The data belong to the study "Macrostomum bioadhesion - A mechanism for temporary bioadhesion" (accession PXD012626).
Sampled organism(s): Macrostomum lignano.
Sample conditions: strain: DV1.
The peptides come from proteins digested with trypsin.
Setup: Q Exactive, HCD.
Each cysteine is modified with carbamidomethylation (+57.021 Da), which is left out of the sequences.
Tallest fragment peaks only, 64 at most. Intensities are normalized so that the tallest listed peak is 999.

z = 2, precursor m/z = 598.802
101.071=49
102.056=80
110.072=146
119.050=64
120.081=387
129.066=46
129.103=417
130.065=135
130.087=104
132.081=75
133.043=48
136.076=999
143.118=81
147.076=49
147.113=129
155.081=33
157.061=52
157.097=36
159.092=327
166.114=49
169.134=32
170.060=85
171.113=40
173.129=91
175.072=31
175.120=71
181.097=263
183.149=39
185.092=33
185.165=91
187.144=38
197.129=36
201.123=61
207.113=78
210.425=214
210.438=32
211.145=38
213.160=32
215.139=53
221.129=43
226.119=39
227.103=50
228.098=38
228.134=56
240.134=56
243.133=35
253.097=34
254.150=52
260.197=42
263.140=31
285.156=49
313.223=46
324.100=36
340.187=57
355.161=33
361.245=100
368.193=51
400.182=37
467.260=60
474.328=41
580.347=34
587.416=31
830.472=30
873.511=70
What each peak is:
147.113 → y1 +K
260.197 → y2 +L
361.245 → y3 +T
474.328 → y4 +L
587.416 → y5 +L
873.511 → y8 +GND
324.100 → b2 +YC
129.103 → y1-H2O
130.087 → y1-NH3
400.182 → internal GNDL
133.043 → imm(C(cam))
136.076 → imm(Y)
Proposed sequence: YCGNDLLTLK 90%
Chemical formula: C52H85N13O17S
Calculated monoisotopic mass: 1195.5907 Da
Intensity explained: 35%
Specificity: one end was not made by the enzyme
Order taken from the database: Y1-C2, G3-D5